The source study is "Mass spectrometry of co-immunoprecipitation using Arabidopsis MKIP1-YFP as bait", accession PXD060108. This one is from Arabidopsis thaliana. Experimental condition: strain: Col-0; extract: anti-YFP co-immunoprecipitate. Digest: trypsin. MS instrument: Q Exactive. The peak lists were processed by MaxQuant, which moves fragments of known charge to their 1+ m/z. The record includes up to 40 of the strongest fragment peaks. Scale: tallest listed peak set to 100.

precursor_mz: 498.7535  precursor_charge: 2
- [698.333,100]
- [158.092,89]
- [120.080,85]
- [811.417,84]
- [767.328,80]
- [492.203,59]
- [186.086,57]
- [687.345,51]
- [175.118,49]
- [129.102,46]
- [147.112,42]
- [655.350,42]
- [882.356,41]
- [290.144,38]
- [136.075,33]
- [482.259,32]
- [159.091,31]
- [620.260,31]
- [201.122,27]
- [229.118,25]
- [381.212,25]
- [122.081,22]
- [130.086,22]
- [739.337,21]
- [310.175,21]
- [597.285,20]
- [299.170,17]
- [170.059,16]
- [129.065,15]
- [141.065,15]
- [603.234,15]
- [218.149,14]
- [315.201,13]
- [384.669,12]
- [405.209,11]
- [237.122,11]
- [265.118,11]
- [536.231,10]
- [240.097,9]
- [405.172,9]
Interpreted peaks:
147.112 y1 +K
218.149 y2 +A
381.212 y3 +Y
482.259 y4 +T
597.285 y5 +D
698.333 y6 +T
811.417 y7 +L
186.086 b2 +NA
299.170 b3 +L
129.102 y1-H2O
130.086 y1-NH3
201.122 y2-NH3
290.144 y5-H2O++
158.092 a2
237.122 int(TY-CO)
265.118 int(TY)
136.075 imm(Y)
ID: NALTDTYAK
Chance of being right: 0.99
Modifications: none | Explained intensity: 49% | Cleavages seen: 7 of 8 | Residues whose order the peaks leave open: N1-A2